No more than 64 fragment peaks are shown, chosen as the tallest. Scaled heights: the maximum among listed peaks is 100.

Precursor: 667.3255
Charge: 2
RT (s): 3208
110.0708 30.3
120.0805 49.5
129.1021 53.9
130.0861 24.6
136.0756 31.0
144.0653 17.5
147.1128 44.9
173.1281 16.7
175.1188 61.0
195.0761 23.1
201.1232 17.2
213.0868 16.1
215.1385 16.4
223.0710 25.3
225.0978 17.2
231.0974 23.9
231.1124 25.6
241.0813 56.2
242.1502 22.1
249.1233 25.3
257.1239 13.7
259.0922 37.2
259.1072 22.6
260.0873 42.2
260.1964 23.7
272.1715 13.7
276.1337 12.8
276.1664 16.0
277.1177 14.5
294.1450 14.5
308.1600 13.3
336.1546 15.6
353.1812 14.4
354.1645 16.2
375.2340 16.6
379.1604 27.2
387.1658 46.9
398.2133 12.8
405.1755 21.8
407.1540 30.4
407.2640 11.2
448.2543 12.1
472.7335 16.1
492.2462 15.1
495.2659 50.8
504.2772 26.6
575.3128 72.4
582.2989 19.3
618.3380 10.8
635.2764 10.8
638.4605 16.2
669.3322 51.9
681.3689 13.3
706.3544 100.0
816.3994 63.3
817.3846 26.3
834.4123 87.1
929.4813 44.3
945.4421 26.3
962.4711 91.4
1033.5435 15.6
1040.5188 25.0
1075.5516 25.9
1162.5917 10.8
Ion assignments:
175.1188: y1 +R
276.1664: y2 +T
375.2340: y3 +V
504.2772: y4 +E
575.3128: y5 +A
706.3544: y6 +M
834.4123: y7 +Q
962.4711: y8 +Q
1075.5516: y9 +L
1162.5917: y10 +S
259.0922: b2 +(ac)-ES
816.3994: y7-H2O
817.3846: y7-NH3
945.4421: y8-NH3
472.7335: y8-H2O²⁺
241.0813: b2-H2O
354.1645: b3-H2O
144.0653: a1
231.0974: a2
173.1281: internal SL-CO
201.1232: internal SL
242.1502: internal LQ
257.1239: internal QQ
Rank 1: (ac)-ESLQQMAEVTR
P(correct): 99%
Elemental formula: C54H92N16O21S
Calculated monoisotopic mass: 1332.6344 Da
Precursor mass error: +1.6 ppm
Matched intensity: 46%
Cleavages seen: 10 of 10
Protein: Glucosidase 2 subunit beta (PRKCSH, P14314)
Position in protein: 125-135
Taxon: Homo sapiens

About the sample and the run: Taxon: Homo sapiens. Experimental condition: clinical group: histologically normal; time: adult; material: ovary; extract: SDS-PAGE gel protein fractionation; method: gel fractionation, LTQ Orbitrap Elite; fraction: 11. Proteins were proteolysed with trypsin. Ion dissociation was performed by HCD.